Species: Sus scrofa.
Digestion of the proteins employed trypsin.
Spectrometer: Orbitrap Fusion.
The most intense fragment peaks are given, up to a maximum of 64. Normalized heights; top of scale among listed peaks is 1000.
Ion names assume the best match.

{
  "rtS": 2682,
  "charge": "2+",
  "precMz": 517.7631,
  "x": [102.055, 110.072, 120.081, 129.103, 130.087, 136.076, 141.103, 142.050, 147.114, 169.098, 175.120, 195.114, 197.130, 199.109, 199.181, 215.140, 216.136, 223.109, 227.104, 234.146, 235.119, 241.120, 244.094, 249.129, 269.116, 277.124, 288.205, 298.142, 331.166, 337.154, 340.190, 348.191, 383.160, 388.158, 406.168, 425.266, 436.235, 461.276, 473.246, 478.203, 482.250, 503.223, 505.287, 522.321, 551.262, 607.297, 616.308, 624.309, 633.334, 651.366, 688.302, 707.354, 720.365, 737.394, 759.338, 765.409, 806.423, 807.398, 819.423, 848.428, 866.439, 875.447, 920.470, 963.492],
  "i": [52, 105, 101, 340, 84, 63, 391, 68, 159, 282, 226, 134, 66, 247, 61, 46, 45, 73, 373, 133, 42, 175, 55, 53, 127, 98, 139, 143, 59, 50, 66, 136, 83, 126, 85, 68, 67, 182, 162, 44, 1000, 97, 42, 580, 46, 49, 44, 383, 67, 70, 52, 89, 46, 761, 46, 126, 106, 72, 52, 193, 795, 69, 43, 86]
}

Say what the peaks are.
482.25 y8²⁺; 866.44 y7; 737.39 y6; 141.10 a2; 624.31 y5; 227.10 internal-PE; 129.10 y1-H2O; 169.10 b2; 199.11 internal-PE-CO; 848.43 y7-H2O; 461.28 y4; 473.25 y8-H2O²⁺; 147.11 y1; 298.14 b3; 348.19 y3; 234.15 y2; 388.16 internal-EIM[+31.9898]-H2O; 277.12 internal-IM[+31.9898]; 503.22 internal-PEIM[+31.9898]; 963.49 y8; 406.17 internal-EIM[+31.9898]; 130.09 y1-NH3; 340.19 internal-PEI; 331.17 y3-NH3; 249.13 internal-IM[+31.9898]-CO; 102.06 imm E; 720.37 y6-NH3; 216.14 y2-H2O; 478.20 internal-M[+31.9898]LNS; 616.31 internal-PEIM[+31.9898]L

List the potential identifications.
APEIM[+31.9898]LNSK 90%

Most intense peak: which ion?
What appears at m/z 482.250 is y8²⁺, namely the last 8 residues (PEIMLNSK), charge 2+.

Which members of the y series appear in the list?
y1, y2, y3, y4, y5, y6, y7 and y8.